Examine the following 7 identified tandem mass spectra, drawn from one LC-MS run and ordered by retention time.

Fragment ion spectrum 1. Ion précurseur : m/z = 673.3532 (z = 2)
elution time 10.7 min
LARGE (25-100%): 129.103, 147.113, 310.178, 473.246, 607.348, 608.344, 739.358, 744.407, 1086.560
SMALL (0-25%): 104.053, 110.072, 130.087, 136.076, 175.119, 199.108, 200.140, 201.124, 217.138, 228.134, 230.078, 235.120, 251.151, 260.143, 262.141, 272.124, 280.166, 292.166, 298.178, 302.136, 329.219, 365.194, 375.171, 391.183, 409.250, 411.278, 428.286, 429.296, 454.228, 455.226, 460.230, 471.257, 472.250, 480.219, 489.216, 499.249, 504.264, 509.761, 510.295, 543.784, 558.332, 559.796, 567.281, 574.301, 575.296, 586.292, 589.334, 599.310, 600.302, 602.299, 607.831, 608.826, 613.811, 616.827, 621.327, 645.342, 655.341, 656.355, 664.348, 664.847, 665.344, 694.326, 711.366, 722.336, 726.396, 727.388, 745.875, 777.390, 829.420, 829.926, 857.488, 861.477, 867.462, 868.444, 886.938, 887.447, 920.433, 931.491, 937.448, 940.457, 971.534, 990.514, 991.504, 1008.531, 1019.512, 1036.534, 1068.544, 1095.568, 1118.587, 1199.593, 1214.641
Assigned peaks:
104.053: imm(M)
110.072: imm(H)
129.103: y1-H2O
130.087: y1-NH3
136.076: imm(Y)
147.113: y1
199.108: int(PT)
200.140: int(NI-CO)
201.124: int(TV)
228.134: int(NI)
230.078: int(DN)
235.120: int(HP)
251.151: int(IH)
260.143: b2
280.166: int(PTV-H2O)
292.166: y2-H2O
298.178: int(PTV)
310.178: y2
365.194: int(NIH)
375.171: b3
409.250: y3
460.230: b8-H2O++
471.257: int(KDNI)
480.219: int(DNIH)
489.216: b4
509.761: b9-H2O++
510.295: y4
543.784: y9++
574.301: a5
589.334: y5-H2O
600.302: b10++
602.299: b5
607.348: y5
607.831: y10++
664.348: parent-H2O++
664.847: parent-NH3++
665.344: parent-NH3++ isotope
711.366: a6
722.336: b6-NH3
726.396: y6-H2O
727.388: y6-NH3
739.358: b6
744.407: y6
857.488: y7
920.433: b8-NH3
937.448: b8
971.534: y8
1008.531: a9
1019.512: b9-NH3
1036.534: b9
1068.544: y9-H2O
1086.560: y9
1199.593: b10
Top candidate: MKDNIHPTVYK, high, 99%
Chemical formula: C60H96N16O17S
Organism: Nitratidesulfovibrio vulgaris

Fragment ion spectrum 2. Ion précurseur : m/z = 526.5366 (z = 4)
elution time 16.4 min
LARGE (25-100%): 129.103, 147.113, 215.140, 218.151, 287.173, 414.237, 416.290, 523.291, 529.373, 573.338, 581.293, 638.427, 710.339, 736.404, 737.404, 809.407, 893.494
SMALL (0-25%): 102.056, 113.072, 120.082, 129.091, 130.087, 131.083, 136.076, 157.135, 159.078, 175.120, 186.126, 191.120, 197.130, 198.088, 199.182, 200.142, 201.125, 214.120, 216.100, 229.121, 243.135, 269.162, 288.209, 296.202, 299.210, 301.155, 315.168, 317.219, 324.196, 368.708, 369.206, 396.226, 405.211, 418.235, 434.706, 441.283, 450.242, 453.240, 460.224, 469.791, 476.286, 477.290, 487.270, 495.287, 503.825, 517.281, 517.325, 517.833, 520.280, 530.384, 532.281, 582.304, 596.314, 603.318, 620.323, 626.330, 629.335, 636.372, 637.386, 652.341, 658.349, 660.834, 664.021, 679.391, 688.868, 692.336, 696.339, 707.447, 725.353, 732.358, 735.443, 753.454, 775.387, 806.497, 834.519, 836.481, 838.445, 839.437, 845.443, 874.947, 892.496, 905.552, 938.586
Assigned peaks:
102.056: imm(E)
129.103: y1-H2O
130.087: y1-NH3
147.113: y1
199.182: a2
200.142: y2-H2O
201.125: y2-NH3
218.151: y2
487.270: y9++
532.281: y5
596.314: y11++
603.318: y6
626.330: y18+++
629.335: b18+++
660.834: y12++
664.021: y19+++
696.339: y13++
732.358: y7
775.387: y15++
845.443: y8
874.947: y17++
Top candidate: ILKAQGTAESMKIEAEGQAK, fairly high, 90%
Chemical formula: C89H155N25O31S
Organism: Methanococcus maripaludis
Probable second peptide in the scan: GTGVYPSTIR (2+, m/z 525.79): b2 159.078, y1 175.120, b3 216.100, b4 315.168, y4 476.286, y5 573.338, y6 736.404, y8 892.496

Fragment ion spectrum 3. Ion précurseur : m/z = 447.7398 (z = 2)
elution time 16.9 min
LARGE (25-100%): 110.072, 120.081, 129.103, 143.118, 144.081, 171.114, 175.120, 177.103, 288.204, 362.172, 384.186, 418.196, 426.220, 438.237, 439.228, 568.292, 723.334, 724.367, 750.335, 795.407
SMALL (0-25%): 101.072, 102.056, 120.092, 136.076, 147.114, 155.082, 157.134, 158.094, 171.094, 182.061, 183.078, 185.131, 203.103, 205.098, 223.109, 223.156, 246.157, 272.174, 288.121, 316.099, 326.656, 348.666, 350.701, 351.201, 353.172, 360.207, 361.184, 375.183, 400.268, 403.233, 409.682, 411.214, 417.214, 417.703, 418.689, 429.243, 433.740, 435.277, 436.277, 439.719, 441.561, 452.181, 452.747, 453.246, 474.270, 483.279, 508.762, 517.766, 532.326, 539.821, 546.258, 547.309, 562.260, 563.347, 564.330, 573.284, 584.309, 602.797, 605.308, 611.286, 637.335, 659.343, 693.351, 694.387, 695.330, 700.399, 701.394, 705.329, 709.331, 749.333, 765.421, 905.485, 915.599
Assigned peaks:
136.076: imm(Y)
143.118: a2
158.094: y1-NH3
171.114: b2
175.120: y1
288.204: y2
403.233: y3
439.228: parent-NH3++
474.270: y4
637.335: y5
724.367: y6
795.407: y7
Top candidate: VASYADLR, high, 99%
Chemical formula: C39H63N11O13
Organism: Nitratidesulfovibrio vulgaris

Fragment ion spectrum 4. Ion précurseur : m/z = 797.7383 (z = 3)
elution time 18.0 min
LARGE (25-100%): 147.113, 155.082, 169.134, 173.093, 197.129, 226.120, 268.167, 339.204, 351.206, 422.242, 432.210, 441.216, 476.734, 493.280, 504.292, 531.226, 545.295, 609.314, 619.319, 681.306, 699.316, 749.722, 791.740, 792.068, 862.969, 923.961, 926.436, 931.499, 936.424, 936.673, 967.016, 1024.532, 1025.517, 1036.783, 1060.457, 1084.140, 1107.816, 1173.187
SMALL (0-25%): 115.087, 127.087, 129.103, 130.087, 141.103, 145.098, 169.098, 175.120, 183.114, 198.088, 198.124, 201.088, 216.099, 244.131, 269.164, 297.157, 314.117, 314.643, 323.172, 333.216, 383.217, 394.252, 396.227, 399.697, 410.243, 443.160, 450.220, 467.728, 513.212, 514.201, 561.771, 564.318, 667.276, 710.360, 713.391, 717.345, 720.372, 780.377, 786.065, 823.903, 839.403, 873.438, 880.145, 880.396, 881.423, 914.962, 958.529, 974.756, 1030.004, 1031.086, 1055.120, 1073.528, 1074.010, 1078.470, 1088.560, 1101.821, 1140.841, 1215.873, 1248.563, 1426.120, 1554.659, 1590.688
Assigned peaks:
129.103: y1-H2O
130.087: y1-NH3
147.113: y1
198.088: b3-H2O
216.099: b3
333.216: y3
545.295: y5
561.771: b11++
667.276: b7
713.391: y13++
717.345: b14++
749.722: y21+++
791.740: parent-H2O+++
792.068: parent-NH3+++
823.903: b16++
862.969: y16++
873.438: b17++
914.962: b18-H2O++
923.961: b18++
931.499: y17++
958.529: y9
967.016: y18++
1024.532: y19++
1030.004: b20++
1073.528: b21++
1088.560: y20++
Top candidate: GSAQDAHEAVRPVDVNVTPDSVK, high, 99%
Chemical formula: C100H163N31O37
Organism: Nitratidesulfovibrio vulgaris

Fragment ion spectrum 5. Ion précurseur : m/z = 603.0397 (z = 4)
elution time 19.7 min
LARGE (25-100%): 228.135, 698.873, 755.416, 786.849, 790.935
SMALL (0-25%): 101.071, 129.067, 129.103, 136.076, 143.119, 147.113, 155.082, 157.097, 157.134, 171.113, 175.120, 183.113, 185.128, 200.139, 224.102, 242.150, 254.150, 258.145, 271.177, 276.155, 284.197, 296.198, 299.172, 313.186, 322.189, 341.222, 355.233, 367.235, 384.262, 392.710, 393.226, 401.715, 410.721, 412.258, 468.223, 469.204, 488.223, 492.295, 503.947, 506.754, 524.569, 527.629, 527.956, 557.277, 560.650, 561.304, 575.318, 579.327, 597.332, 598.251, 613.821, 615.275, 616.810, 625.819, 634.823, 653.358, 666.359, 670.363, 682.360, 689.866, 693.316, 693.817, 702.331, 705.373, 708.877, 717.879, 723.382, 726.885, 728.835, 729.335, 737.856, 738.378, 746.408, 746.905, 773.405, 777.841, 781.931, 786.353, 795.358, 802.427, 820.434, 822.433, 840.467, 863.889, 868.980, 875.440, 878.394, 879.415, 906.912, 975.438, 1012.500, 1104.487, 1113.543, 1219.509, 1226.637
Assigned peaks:
101.071: a1
136.076: imm(Y)
175.120: y1
258.145: int(SVA)
322.189: y2
393.226: y3
401.715: y8-H2O++
410.721: y8++
468.223: b4-H2O
469.204: b4-NH3
492.295: y4
579.327: y5
598.251: b5-NH3
615.275: b5
666.359: y6
693.316: b12-H2O++
693.817: b12-NH3++
702.331: b12++
705.373: y7-H2O
723.382: y7
728.835: b13-H2O++
729.335: b13-NH3++
786.353: b14-H2O++
786.849: b14-NH3++
795.358: b14++
802.427: y8-H2O
820.434: y8
863.889: b16-NH3++
906.912: b17-H2O++
Top candidate: QNKDEPGYRPMSADPGSSVAFR, fairly high, 90%
Chemical formula: C102H157N31O35S
Organism: Nitratidesulfovibrio vulgaris
Probable second peptide in the scan: AGVALGLLTHHYGNKEK (3+, m/z 603.34): b2 129.067, y1 147.113, b3 228.135, y2 276.155, b4 299.172, b5 412.258, y5 575.318, y6 738.378, y7 875.440, y8 1012.500, y9 1113.543, y10 1226.637

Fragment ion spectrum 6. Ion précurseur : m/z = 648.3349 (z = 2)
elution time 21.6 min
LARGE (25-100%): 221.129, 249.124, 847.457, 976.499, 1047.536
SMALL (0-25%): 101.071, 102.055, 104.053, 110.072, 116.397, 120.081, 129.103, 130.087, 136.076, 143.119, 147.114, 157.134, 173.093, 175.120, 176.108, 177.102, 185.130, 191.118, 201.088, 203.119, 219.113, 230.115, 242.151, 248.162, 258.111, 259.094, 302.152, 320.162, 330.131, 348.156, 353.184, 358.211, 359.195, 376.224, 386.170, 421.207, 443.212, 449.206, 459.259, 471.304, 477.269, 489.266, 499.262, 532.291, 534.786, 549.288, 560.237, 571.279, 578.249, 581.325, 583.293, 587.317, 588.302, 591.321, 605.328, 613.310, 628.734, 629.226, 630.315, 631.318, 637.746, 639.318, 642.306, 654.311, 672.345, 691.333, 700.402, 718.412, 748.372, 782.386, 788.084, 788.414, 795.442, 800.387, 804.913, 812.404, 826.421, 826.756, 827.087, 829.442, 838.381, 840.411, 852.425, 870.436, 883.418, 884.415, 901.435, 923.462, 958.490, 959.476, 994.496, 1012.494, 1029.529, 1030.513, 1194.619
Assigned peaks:
101.071: imm(Q)
102.055: imm(E)
120.081: imm(F)
129.103: y1-H2O
130.087: y1-NH3
147.114: y1
173.093: int(AE-CO)
191.118: int(FA-CO)
201.088: int(AE)
219.113: int(FA)
221.129: a2
230.115: int(QT)
242.151: int(LQ)
248.162: y2
249.124: b2
259.094: int(EE)
302.152: b3-H2O
320.162: b3
330.131: int(AEE)
348.156: int(FAE)
358.211: y3-H2O
359.195: y3-NH3
376.224: y3
421.207: a4
449.206: b4
459.259: y4-H2O
477.269: y4
560.237: b5-H2O
578.249: b5
587.317: y5-H2O
588.302: y5-NH3
605.328: y5
691.333: b6
700.402: y6-H2O
718.412: y6
829.442: y7-H2O
847.457: y7
958.490: y8-H2O
959.476: y8-NH3
976.499: y8
1029.529: y9-H2O
1030.513: y9-NH3
1047.536: y9
Top candidate: TFAEELQTQTK, high, 99%
Chemical formula: C56H90N14O21
Organism: Nitratidesulfovibrio vulgaris

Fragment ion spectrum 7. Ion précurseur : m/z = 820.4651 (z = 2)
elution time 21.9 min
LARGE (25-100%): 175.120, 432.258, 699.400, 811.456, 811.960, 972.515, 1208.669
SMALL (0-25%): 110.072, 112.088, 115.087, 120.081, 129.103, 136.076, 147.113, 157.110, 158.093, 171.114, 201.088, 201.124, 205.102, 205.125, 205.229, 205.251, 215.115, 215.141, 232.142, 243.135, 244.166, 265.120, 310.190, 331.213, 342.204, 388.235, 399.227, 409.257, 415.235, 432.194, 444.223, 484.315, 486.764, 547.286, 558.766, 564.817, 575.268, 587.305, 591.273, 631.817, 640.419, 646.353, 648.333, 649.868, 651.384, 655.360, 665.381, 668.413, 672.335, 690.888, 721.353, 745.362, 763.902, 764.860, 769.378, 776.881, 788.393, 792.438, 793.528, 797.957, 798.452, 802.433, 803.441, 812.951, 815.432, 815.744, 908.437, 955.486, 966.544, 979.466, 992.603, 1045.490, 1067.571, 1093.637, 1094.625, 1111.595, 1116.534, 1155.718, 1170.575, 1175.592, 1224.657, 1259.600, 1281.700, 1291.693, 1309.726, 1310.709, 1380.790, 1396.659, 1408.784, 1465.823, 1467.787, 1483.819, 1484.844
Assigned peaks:
112.088: imm(R-NH3)
157.110: y1-H2O
158.093: y1-NH3
171.114: int(GL)
175.120: y1
201.124: int(VT)
215.115: y2-NH3
215.141: a2
232.142: y2
243.135: b2
331.213: y3
342.204: b3
399.227: b4
415.235: y4-NH3
432.258: y4
486.764: y9++
547.286: y5
564.817: y10++
640.419: a6
646.353: b12-H2O++
648.333: y6
649.868: y12++
651.384: b6-NH3
655.360: b12++
668.413: b6
690.888: y13-NH3++
699.400: y13++
811.456: parent-H2O++
811.960: parent-NH3++
955.486: y9-NH3
972.515: y9
992.603: b9
1093.637: b10
1111.595: y10-NH3
1208.669: b11
1281.700: y12-NH3
1291.693: b12-H2O
1309.726: b12
1380.790: a13
1408.784: b13
1465.823: b14
Top candidate: IEVGLRPQVTDTVGR, high, 99%
Chemical formula: C70H122N22O23
Organism: Nitratidesulfovibrio vulgaris

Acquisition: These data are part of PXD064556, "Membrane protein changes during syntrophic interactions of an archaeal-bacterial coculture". Species in the dataset: Nitratidesulfovibrio vulgaris str. Hildenborough and Methanococcus maripaludis S2. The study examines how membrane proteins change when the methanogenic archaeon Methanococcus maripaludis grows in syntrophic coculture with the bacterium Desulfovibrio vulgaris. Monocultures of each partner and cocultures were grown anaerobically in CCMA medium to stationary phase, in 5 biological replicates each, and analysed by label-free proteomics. The proteins were cleaved with trypsin. The instrument in this experiment was Orbitrap Exploris 480; ions were fragmented by HCD.